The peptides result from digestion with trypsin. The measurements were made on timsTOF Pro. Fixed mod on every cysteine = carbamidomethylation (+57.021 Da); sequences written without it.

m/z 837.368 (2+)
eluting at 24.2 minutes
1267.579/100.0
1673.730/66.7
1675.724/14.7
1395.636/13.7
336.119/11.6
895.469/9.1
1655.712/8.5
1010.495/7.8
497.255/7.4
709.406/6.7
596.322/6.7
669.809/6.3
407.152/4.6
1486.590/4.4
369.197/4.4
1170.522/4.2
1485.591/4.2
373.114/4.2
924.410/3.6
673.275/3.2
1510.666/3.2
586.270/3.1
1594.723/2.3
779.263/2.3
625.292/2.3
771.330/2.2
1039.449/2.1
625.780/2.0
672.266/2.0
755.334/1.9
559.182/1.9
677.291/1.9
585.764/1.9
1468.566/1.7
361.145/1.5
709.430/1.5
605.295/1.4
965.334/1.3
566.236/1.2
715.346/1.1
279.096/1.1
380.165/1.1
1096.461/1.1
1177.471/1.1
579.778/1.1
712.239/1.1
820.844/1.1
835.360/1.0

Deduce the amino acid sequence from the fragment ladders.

The neutral mass of the precursor (m/z 837.368, 2+) is 1672.721 Da.

y series, reading in from the C-terminus, initial value water plus a proton (19.018):
y? 369.197: +350.179 = unidentified residues
y? 497.255: +128.058 = Q
y? 596.322: +99.067 = V
y? 709.406: +113.084 = L/I
y? 895.469: +186.063 = a gap that could be W, or A + D, or E + G
y? 1010.495: +115.026 = D
y? 1170.522: +160.027 = C(+57.02)
y? 1267.579: +97.057 = P
y? 1395.636: +128.057 = a gap that could be Q, or A + G
y? 1510.666: +115.030 = D
MH+ minus the last y ion: 163.06 = Y

b ladder, starting at 1.007 for a proton, read from the N-terminus:
b2 279.096: +278.089 = a gap that could be D + Y, or M + M(+15.99)
b3 336.119: +57.023 = G
b4 407.152: +71.033 = A
b? 779.263: +372.111 = unidentified residues
b? 965.334: +186.071 = a gap that could be W, or A + D, or E + G
b? 1177.471: +212.137 = a gap that could be L/I + V

These steps get as far as YDGAPCD<186.071>LVQ<350.179>, leaving the gaps open. Leu and Ile weigh the same, so both are written L.

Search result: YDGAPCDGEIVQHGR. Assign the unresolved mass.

GE weighs 186.064, for the gap of 186.071.
HGR weighs 350.181, for the gap of 350.179.
Whole peptide: calculated 1672.726 Da, measured 1672.721.

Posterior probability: 0.99
Fragment annotation:
ion	m/z
b2	279.096
b3	336.119
y3	369.197
internal-PCD	373.114
b4	407.152
y4	497.255
internal-PCDGE	559.182
y10^2	585.764
y5	596.322
y11-18^2	625.292
y11-17^2	625.780
y12^2	669.809
internal-PCDGEI	672.266
y6	709.406
b7	779.263
y8	895.469
b9	965.334
y9	1010.495
y10	1170.522
b11	1177.471
y11	1267.579
y13	1395.636
y14	1510.666
precursor	1673.730